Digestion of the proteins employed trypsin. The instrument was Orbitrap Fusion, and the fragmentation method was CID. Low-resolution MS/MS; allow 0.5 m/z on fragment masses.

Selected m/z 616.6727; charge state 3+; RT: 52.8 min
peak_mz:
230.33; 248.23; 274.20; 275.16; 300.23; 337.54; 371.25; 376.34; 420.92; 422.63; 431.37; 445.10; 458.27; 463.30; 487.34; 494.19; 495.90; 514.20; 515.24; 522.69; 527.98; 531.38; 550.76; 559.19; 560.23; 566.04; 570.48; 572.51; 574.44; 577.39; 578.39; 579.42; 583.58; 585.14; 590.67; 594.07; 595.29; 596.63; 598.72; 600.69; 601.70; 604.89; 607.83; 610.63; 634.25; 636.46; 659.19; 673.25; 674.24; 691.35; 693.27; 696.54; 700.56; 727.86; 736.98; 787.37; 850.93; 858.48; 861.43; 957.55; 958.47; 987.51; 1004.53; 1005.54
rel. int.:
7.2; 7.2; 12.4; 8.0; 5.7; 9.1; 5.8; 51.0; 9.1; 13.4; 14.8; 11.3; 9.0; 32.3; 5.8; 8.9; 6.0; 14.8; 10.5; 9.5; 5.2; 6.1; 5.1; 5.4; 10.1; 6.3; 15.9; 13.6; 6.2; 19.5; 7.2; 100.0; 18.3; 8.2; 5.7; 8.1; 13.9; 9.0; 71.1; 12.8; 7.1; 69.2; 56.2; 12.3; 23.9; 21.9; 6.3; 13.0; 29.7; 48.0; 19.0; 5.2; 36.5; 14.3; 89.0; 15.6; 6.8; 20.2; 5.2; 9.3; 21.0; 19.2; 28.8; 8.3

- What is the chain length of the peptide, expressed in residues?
  13 residues long.

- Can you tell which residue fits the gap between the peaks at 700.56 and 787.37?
  gap=86.81; residue=serine (S); residue mass=87.03

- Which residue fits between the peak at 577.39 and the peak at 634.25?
  That is a gap of 56.86, so it matches glycine (G) (residue mass 57.02).

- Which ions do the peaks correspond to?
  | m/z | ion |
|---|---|
| 376.34 | y1 |
| 463.30 | y2 |
| 577.39 | y3 |
| 634.25 | y4 |
| 691.35 | y5 |
| 861.43 | y6 |
| 431.37 | y6++ |
| 495.90 | y7++ |
| 531.38 | y8++ |
| 514.20 | b3 |
| 700.56 | b4 |
| 787.37 | b5 |
| 858.48 | b6 |
| 987.51 | b7 |
| 494.19 | b7++ |
| 579.42 | b8++ |
| 607.83 | b9++ |
| 636.46 | b10++ |
| 693.27 | b11++ |
| 736.98 | b12++ |
| 420.92 | b6-H2O++ |
| 570.48 | b8-H2O++ |
| 598.72 | b9-H2O++ |
| 727.86 | b12-H2O++ |
| 610.63 | prec-H2O+++ |
| 578.39 | y3 isotope |

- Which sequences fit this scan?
  [TMT6plex]-GNIWSAEK[Acetyl]GGNSK[TMT6plex] (99%)

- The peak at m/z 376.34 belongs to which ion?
  The ion y1 gives the peak at m/z 376.34; it corresponds to the last residue (K), charge 1+.